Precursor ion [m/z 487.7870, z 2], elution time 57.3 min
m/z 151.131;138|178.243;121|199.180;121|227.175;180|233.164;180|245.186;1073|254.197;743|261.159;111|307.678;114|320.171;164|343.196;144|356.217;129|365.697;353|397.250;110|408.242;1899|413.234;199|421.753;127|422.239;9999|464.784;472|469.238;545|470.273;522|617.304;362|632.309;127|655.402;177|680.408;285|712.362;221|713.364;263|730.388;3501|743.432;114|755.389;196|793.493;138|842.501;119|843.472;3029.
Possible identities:
1. YRAPEIIL | about even, 45%
2. YRAPEILL | less likely, 25%
3. YRAPEIII | less likely, 20%
The I/L forms fit the peaks equally well.
Precursor neutral mass: 973.559 Da
Peak annotations (first sequence): 227.175: y2-18, 245.186: y2, 320.171: b2, 356.217: internal-EII, 365.697: b6^2, 397.250: y7-18^2, 413.234: b7-18^2, 422.239: b7^2, 617.304: b5, 655.402: y6, 713.364: b6-17, 730.388: b6, 793.493: y7-18, 843.472: b7

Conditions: Sampled organism(s): Homo sapiens. Immunopeptidome study searching for HLA class I ligands derived from upstream open reading frames (uORFs) in malignant and benign tissues to find tumor-associated antigens. This deposit holds only benign CD34-enriched hematopoietic progenitor cells from five donors, each measured in 3 to 5 technical replicate injections. Experimental condition: material: CD34-enriched hematopoietic progenitor cells from mobilized blood; clinical group: benign (no hematological malignancy); extract: HLA class I peptides (W6/32 immunoaffinity); method: nano-LC-MS/MS, Orbitrap Fusion Lumos, CID, positive. No protease was used to prepare these peptides. Dissociation method: CID.